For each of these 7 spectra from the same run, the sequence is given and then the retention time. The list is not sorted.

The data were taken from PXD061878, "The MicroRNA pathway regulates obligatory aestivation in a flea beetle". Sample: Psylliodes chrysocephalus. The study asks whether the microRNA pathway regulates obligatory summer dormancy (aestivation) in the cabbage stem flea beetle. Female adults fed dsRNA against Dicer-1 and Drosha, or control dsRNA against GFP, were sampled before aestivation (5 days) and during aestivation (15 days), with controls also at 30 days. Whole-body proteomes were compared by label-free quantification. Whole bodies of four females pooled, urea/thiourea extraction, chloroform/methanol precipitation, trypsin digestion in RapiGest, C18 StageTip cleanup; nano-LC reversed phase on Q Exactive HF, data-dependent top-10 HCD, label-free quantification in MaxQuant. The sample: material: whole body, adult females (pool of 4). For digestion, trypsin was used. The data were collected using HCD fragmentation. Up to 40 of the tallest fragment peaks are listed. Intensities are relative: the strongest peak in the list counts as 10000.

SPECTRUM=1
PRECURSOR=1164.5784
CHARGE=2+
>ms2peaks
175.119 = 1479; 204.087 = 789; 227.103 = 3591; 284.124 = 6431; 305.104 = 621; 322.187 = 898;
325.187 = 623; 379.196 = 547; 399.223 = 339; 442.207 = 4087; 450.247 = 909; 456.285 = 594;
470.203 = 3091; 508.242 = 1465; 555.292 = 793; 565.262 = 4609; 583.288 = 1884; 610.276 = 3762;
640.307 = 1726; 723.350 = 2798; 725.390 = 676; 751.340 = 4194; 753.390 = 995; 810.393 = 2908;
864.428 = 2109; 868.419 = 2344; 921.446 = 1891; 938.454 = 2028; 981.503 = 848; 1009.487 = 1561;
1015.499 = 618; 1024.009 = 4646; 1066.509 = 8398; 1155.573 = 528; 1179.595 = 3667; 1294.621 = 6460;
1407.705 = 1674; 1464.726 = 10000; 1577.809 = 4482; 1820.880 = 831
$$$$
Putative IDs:
1. [Gln->pyro-Glu]-QGIPEGWLGLDIGAQSIC[Carbamidomethyl]QFR, 99%
Identified fragments: 175.119 y1+, 227.103 internal PE, 284.124 internal PEG, 322.187 y2+, 379.196 b4+, 399.223 internal LGLD, 450.247 y3+, 470.203 internal PEGW, 508.242 b5+, 565.262 b6+, 583.288 internal PEGWL, 610.276 y4+, 640.307 internal PEGWLG, 723.350 a7+, 751.340 b7+, 810.393 y6+, 864.428 b8+, 921.446 b9+, 938.454 y7+, 1009.487 y8+, 1015.499 y18-NH3++, 1024.009 y18++, 1066.509 y9+, 1155.573 p-H2O++, 1179.595 y10+, 1294.621 y11+, 1407.705 y12+, 1464.726 y13+, 1577.809 y14+
Recorded at 92.1 min

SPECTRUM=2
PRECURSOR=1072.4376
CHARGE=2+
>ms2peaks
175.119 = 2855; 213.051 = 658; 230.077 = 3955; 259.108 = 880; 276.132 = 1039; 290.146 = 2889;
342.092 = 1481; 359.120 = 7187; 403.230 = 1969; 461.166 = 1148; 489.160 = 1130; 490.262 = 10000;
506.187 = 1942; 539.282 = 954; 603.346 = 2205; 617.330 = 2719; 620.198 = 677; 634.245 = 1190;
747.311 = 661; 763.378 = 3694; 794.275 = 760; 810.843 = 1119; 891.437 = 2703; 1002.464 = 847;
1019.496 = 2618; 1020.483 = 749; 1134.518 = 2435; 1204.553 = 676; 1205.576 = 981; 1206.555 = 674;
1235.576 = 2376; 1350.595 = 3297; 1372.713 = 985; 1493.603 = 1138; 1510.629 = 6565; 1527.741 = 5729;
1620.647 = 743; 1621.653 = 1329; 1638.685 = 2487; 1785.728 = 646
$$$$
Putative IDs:
1. DNEFQC[Carbamidomethyl]DTDQQC[Carbamidomethyl]ISLDR, 99%
Identified fragments: 175.119 y1+, 213.051 b2-NH3+, 230.077 b2+, 276.132 internal FQ, 290.146 y2+, 342.092 b3-NH3+, 359.120 b3+, 403.230 y3+, 489.160 b4-NH3+, 490.262 y4+, 506.187 b4+, 603.346 y5+, 634.245 b5+, 747.311 y12-NH3++, 763.378 y6+, 794.275 b6+, 810.843 y13-H2O++, 891.437 y7+, 1002.464 y8-NH3+, 1019.496 y8+, 1134.518 y9+, 1235.576 y10+, 1350.595 y11+, 1493.603 y12-NH3+, 1510.629 y12+, 1621.653 y13-NH3+, 1638.685 y13+
Recorded at 42.8 min

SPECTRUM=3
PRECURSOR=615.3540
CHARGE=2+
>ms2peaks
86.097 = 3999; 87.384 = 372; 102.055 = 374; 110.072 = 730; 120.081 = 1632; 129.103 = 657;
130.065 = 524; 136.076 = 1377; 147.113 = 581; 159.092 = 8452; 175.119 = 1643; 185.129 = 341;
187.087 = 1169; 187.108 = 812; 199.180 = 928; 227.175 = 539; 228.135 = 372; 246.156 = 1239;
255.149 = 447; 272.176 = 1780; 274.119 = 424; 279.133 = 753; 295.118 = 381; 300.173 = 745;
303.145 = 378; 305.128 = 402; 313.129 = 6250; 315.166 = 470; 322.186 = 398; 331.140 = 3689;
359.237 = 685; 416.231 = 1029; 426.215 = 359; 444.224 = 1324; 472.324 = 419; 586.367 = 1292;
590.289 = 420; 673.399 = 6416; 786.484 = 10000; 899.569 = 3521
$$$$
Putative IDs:
1. GSWILSNLLAR, 99%
Identified fragments: 86.097 imm(L/I), 159.092 imm(W), 175.119 y1+, 185.129 internal LA, 199.180 internal IL-CO, 227.175 internal IL, 228.135 internal NL, 246.156 y2+, 272.176 internal WI-CO, 274.119 internal SW, 300.173 internal WI, 303.145 a3+, 313.129 b3-H2O+, 315.166 internal LSN, 331.140 b3+, 359.237 y3+, 416.231 a4+, 426.215 b4-H2O+, 444.224 b4+, 472.324 y4+, 586.367 y5+, 673.399 y6+, 786.484 y7+, 899.569 y8+
Recorded at 69.7 min

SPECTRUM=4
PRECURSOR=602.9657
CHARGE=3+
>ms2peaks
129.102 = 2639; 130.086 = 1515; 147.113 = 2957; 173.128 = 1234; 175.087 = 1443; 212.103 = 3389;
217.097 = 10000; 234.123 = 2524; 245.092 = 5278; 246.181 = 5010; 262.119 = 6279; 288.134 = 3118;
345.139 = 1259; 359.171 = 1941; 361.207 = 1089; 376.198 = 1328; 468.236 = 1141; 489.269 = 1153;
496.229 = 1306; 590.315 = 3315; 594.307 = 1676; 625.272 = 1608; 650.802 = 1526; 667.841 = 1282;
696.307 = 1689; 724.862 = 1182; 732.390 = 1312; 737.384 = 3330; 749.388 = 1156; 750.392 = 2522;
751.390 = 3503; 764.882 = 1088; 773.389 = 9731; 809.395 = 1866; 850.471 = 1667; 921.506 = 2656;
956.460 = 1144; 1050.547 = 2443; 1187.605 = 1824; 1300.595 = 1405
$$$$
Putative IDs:
1. FNPNFHEALFTQDVK, 99%
Identified fragments: 129.102 y1-H2O+, 130.086 y1-NH3+, 147.113 y1+, 212.103 internal NP, 234.123 a2+, 245.092 b2-NH3+, 246.181 y2+, 262.119 b2+, 345.139 internal TQD, 359.171 b3+, 361.207 y3+, 489.269 y4+, 496.229 internal PNFH, 590.315 y5+, 594.307 y10++, 625.272 internal PNFHE, 667.841 y11++, 696.307 internal PNFHEA, 724.862 y12++, 737.384 y6+, 764.882 y13-NH3++, 773.389 y13++, 850.471 y7+, 921.506 y8+, 1050.547 y9+, 1187.605 y10+
Recorded at 43.1 min

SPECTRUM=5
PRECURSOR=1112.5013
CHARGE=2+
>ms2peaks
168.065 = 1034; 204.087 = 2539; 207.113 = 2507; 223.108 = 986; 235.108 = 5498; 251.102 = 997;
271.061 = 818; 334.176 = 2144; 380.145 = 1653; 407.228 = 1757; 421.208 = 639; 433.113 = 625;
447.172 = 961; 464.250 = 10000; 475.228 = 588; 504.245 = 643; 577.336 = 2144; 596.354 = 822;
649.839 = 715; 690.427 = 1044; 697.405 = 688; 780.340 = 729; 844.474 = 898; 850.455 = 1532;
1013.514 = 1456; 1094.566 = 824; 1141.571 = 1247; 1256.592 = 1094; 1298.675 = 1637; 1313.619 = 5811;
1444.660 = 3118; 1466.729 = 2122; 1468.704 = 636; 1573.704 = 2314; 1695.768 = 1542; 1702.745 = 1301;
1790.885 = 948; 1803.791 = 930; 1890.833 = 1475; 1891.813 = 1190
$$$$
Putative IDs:
1. AYVSTEEMGDQYC[Carbamidomethyl]LIGPYK, 99%
Identified fragments: 207.113 a2+, 235.108 b2+, 334.176 b3+, 407.228 y3+, 421.208 b4+, 447.172 internal STEE, 464.250 y4+, 504.245 b5-H2O+, 577.336 y5+, 780.340 b7+, 850.455 y7+, 1013.514 y8+, 1141.571 y9+, 1256.592 y10+, 1313.619 y11+, 1444.660 y12+, 1573.704 y13+, 1702.745 y14+, 1803.791 y15+, 1890.833 y16+
Recorded at 56.1 min

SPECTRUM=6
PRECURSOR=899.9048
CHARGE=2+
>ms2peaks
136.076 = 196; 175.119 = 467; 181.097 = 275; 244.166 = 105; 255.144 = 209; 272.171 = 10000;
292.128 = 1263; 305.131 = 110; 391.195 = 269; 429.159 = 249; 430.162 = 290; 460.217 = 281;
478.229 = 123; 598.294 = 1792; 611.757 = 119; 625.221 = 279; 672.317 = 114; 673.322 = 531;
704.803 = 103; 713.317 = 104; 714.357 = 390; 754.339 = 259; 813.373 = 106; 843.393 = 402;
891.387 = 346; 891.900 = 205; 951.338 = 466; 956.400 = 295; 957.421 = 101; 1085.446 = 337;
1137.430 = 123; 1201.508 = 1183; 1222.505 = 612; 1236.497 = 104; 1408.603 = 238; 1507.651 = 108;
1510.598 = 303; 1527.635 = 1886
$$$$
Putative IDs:
1. YQVSVHENEDPNDPR, 99%
Identified fragments: 136.076 imm(Y), 175.119 y1+, 255.144 y2-NH3+, 272.171 y2+, 292.128 b2+, 391.195 b3+, 460.217 b4-H2O+, 478.229 b4+, 598.294 y5+, 611.757 y10++, 704.803 y12++, 713.317 y6+, 714.357 b6+, 754.339 y13++, 843.393 b7+, 891.387 p-NH3++, 956.400 y8+, 1085.446 y9+, 1201.508 b10+, 1222.505 y10+, 1408.603 y12+, 1507.651 y13+, 1510.598 b13-NH3+, 1527.635 b13+
Recorded at 18.7 min

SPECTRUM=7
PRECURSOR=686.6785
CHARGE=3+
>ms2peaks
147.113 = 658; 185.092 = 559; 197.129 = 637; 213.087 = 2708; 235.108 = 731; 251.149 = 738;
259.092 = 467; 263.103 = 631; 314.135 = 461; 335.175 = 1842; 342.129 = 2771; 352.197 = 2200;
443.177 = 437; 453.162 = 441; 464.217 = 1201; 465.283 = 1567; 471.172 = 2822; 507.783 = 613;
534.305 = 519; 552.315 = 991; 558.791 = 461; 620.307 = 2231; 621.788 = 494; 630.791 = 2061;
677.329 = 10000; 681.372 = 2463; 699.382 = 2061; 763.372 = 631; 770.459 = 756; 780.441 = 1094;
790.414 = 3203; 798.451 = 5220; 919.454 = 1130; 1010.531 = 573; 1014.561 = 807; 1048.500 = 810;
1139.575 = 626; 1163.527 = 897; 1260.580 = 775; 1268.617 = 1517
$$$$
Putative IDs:
1. TIHISFVPDEEIGGVEGMK, 99%
Identified fragments: 147.113 y1+, 185.092 internal PD-CO, 197.129 b2-H2O+, 213.087 internal PD, 235.108 internal SF, 251.149 internal IH, 259.092 internal EE, 335.175 y3+, 342.129 internal PDE, 352.197 b3+, 464.217 y4+, 465.283 b4+, 471.172 internal PDEE, 534.305 b5-H2O+, 552.315 b5+, 620.307 y6+, 621.788 y12-H2O++, 630.791 y12++, 677.329 y7+, 681.372 b6-H2O+, 699.382 b6+, 770.459 a7+, 780.441 b7-H2O+, 790.414 y8+, 798.451 b7+, 919.454 y9+, 1010.531 b9+, 1048.500 y10+, 1139.575 b10+, 1163.527 y11+, 1260.580 y12+, 1268.617 b11+
Recorded at 57.2 min